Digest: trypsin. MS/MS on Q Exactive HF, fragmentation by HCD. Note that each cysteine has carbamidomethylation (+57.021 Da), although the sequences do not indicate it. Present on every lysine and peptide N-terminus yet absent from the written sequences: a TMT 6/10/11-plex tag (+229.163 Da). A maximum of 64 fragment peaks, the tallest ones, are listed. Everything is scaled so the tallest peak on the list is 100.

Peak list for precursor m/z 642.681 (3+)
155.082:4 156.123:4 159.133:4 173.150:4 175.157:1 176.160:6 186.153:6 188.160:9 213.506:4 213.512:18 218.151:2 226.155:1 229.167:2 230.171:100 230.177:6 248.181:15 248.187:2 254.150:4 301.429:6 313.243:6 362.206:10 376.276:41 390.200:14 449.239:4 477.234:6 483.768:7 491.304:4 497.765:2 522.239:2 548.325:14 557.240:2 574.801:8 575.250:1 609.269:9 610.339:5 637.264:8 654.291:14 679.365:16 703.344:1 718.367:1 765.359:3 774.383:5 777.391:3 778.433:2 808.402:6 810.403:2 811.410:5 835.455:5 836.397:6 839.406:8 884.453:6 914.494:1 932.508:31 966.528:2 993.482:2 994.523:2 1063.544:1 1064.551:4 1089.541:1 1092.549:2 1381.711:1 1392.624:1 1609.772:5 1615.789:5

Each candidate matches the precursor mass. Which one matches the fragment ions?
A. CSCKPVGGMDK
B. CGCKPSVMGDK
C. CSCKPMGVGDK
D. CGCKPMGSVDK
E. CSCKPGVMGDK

The answer is E.

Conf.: 99%
Labelled peaks: 230.17 = cleaved tag, 254.15 = int. PGV, 362.21 = a1, 376.28 = y1, 390.20 = b1, 449.24 = a2, 477.23 = b2, 491.30 = y2, 497.77 = b4 2+, 548.33 = y3, 557.24 = int. PGVMGD, 574.80 = b6 2+, 609.27 = a3, 637.26 = b3, 679.37 = y4, 718.37 = b9 2+, 778.43 = y5, 835.46 = y6, 914.49 = y7-H2O, 932.51 = y7, 966.53 = a4, 994.52 = b4